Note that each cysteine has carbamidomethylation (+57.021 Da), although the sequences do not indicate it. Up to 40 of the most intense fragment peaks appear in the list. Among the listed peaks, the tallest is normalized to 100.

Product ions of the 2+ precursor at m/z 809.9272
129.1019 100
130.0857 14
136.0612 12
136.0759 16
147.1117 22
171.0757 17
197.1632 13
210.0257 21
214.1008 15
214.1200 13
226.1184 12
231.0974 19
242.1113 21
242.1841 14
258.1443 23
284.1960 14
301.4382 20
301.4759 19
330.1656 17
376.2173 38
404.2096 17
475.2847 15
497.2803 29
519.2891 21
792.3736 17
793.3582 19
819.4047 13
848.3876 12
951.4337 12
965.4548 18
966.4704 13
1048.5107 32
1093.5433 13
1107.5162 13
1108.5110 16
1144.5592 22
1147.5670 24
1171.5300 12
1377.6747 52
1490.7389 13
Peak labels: {"147.11": "y1", "376.22": "y3", "475.28": "y4", "848.39": "y7", "1048.51": "y9", "1147.57": "y10", "1377.67": "y12", "1490.74": "y13", "242.18": "b2", "1144.56": "b10", "129.10": "y1-H2O", "130.09": "y1-NH3", "258.14": "y2-NH3", "330.17": "int TEV"}
Top candidate: KITEVSLEDEVTQK
Reliability: 99%
Also possible: none close
Theoretical neutral mass: 1617.8461 Da
Backbone bonds with an ion: 8 of 13
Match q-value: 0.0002
Precursor neutral mass: 1617.840 Da
Stretches of unproven order: T3-E4, S6-L7, E8-E10, T12-Q13

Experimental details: The sample comes from Sus scrofa domesticus. Digest: trypsin. Data were collected with HCD fragmentation on Q Exactive HF.